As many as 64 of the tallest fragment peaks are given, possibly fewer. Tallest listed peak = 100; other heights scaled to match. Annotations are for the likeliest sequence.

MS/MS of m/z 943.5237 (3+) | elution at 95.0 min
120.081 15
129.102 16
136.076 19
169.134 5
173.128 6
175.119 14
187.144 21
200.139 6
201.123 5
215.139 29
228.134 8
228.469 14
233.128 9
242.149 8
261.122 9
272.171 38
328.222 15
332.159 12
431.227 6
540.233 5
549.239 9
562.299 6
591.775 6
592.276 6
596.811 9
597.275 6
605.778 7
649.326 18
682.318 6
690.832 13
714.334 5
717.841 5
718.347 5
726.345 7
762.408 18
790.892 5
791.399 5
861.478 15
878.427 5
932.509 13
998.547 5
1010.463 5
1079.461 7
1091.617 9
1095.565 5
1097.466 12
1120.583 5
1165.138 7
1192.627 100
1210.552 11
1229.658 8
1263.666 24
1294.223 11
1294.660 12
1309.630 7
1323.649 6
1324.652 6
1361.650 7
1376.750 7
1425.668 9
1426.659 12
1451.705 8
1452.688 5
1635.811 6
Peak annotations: 175.119 -> y1, 998.547 -> y17^2, 1091.617 -> y19^2, 1165.138 -> y20^2, 1229.658 -> y21^2, 120.081 -> F immonium
Assignment: KLEEFSVEEAEVLQILTQVNVVRR (0.60)
Probably co-isolated: NLNPHSTMDSILGALAPYAVLSSSNVR, 3+, precursor 943.15. Ions: 228.134 -> b2, 649.326 -> y6, 762.408 -> y7, 932.509 -> y9, 1095.565 -> y10, 1097.466 -> b10, 1192.627 -> y11, 1263.666 -> y12, 1376.750 -> y13, 1635.811 -> b16

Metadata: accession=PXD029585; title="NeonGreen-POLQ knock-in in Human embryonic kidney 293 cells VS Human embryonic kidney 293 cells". The sample was obtained from Homo sapiens. Conditions of this sample: strain: HEK-293T; material: nuclear extract; extract: mNeonGreen-Trap immunoprecipitation. Protease used: trypsin. These are HCD spectra acquired on Orbitrap Exploris 480.